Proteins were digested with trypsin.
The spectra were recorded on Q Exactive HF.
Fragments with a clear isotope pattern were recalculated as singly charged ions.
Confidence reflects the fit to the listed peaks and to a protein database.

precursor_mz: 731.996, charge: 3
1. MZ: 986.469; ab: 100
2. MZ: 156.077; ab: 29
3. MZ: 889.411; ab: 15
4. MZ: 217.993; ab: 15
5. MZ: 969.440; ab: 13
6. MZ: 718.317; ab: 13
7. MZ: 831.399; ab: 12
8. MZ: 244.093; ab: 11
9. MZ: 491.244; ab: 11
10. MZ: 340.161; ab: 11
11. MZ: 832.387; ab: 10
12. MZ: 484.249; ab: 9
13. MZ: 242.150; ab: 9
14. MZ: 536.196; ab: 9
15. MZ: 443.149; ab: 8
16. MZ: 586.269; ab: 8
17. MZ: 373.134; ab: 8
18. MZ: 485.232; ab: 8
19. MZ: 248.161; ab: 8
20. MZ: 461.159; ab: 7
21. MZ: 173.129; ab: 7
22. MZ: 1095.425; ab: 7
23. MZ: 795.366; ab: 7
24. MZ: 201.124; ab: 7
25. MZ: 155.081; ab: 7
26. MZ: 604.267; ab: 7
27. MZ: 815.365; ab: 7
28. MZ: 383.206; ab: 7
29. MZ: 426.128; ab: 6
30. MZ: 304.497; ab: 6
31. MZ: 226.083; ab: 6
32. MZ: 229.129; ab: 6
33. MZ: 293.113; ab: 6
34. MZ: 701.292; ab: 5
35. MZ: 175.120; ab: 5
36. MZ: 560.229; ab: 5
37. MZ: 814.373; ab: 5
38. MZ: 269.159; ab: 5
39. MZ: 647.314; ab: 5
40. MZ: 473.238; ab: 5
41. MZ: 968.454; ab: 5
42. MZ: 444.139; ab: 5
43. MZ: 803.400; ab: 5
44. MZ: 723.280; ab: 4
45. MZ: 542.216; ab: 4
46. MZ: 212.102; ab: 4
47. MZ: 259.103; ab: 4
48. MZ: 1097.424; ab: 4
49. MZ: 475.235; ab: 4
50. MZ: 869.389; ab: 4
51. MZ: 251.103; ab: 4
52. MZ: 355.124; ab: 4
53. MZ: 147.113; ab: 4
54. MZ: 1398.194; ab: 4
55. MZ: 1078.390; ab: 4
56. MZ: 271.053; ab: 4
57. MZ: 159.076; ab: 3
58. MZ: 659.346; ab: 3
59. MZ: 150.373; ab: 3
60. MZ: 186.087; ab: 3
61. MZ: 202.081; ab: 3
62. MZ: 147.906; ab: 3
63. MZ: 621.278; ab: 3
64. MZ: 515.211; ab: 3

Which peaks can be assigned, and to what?
* 155.08 = internal-PG
* 156.08 = y1
* 186.09 = internal-GQ
* 202.08 = internal-NS
* 212.10 = internal-PGG
* 226.08 = internal-EN-18
* 244.09 = internal-EN
* 259.10 = b3
* 269.16 = y2
* 293.11 = internal-YE
* 340.16 = internal-PGGQ
* 355.12 = internal-ENE-18
* 373.13 = internal-ENE
* 383.21 = y3
* 443.15 = b5-18
* 444.14 = b5-17
* 461.16 = b5
* 484.25 = y4
* 485.23 = y9-17^2+
* 536.20 = internal-YENE
* 542.22 = b6-18
* 560.23 = b6
* 604.27 = internal-PGGQYT
* 647.31 = y5
* 723.28 = b7
* 814.37 = y7-18
* 815.37 = y7-17
* 832.39 = y7
* 889.41 = y8
* 968.45 = y17^2+
* 969.44 = y9-17
* 986.47 = y9
* 1078.39 = b10-17
* 1095.43 = b10

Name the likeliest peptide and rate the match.
SGNSDVYENEIPGGQYTNLH
Confidence in the match: 0.99

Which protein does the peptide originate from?
Pyruvate carboxylase, mitochondrial (PC, P11498), residues 856 to 875.

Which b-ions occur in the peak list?
b3, b5, b6, b7 and b10.

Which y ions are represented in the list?
y1, y2, y3, y4, y5, y7, y8, y9 and y17.

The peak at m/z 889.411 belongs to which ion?
You are looking at y8 at m/z 889.411, which corresponds to the last 8 residues (GGQYTNLH), charge 1+.